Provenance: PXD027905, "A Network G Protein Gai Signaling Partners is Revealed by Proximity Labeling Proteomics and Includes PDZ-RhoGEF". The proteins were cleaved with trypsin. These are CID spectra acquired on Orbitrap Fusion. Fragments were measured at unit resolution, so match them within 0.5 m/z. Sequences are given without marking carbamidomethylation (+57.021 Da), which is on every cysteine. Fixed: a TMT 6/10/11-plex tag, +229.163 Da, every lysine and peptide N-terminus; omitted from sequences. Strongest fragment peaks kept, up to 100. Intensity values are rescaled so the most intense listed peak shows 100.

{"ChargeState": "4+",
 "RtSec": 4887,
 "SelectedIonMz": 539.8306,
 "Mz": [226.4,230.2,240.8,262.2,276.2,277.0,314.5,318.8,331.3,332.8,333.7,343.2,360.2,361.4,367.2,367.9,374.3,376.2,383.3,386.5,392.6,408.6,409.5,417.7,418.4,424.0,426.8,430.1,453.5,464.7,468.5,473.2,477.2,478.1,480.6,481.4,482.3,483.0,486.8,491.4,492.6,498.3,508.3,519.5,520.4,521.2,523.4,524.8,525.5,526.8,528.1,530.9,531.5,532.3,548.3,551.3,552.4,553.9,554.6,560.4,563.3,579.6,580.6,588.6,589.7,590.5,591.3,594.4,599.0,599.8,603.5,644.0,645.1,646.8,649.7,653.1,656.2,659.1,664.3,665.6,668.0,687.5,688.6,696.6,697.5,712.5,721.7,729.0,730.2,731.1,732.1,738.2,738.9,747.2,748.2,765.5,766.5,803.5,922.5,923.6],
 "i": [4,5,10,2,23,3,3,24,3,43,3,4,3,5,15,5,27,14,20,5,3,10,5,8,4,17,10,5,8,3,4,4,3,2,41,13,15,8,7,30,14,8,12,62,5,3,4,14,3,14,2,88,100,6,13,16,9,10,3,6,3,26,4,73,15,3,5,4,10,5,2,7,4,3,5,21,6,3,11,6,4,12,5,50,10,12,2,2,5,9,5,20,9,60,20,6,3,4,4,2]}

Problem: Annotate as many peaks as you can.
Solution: 376.2 (y1 +K), 424.0 (y3^2 +LK), 531.5 (y5^2 +TN), 588.6 (y6^2 +N), 653.1 (y7^2 +E), 696.6 (y8^2 +S), 747.2 (y9^2 +T), 343.2 (b1 +I), 240.8 (b2^2 +H), 551.3 (b3 +A), 276.2 (b3^2), 664.3 (b4 +L), 332.8 (b4^2), 765.5 (b5 +T), 383.3 (b5^2), 426.8 (b6^2 +S), 491.4 (b7^2 +E), 548.3 (b8^2 +N), 599.0 (b9^2 +T), 712.5 (b11^2 +NL), 482.3 (b7-H2O^2), 523.4 (a3), 766.5 (b5 isotope)

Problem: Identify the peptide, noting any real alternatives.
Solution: IHALTSENTNLKK, 99%

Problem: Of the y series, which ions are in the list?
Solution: y1, y3, y5, y6, y7, y8 and y9.

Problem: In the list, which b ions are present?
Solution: b1, b2, b3, b4, b5, b6, b7, b8, b9 and b11.

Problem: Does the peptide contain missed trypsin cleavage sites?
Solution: The sequence shows 1: after K12.